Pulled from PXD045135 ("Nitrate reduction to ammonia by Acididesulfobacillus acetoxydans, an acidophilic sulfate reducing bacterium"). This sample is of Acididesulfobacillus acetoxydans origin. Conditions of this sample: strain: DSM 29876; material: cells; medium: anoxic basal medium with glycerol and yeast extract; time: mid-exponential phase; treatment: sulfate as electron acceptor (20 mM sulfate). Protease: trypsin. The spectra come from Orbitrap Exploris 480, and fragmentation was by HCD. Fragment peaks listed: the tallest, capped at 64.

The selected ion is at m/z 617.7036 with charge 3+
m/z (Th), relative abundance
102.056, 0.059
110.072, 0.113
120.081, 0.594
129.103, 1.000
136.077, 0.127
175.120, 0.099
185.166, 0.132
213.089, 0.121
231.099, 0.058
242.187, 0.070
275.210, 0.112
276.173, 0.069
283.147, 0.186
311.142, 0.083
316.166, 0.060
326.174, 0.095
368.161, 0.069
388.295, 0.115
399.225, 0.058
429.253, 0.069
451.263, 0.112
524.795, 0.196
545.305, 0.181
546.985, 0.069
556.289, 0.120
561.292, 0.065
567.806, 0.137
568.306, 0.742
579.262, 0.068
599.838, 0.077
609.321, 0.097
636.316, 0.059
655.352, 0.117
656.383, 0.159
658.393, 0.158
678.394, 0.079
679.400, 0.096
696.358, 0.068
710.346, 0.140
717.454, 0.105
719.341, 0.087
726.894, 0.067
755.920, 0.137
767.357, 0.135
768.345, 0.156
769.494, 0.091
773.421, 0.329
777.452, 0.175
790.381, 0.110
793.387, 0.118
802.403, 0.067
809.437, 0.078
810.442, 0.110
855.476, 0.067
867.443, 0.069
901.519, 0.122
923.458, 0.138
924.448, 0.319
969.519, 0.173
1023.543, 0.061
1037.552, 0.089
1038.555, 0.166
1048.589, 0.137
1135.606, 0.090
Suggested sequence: LVKPAFLINSIVHTNGK
Confidence: good, 90%
Modified residues: none | Mass error: +6.0 ppm | Bond coverage: 7 of 16 | Neutral mass: 1850.089 Da | Order not shown by the fragments: L1-V2, P4-L7, S10-I11, H13-K17
Peak assignments: 110.072 (imm H); 120.081 (imm F); 129.103 (y1-H2O); 185.166 (a2); 546.985 (y15(3+)); 556.289 (y5); 655.352 (y6); 755.920 (y14(2+)); 769.494 (b7); 855.476 (y8); 969.519 (y9)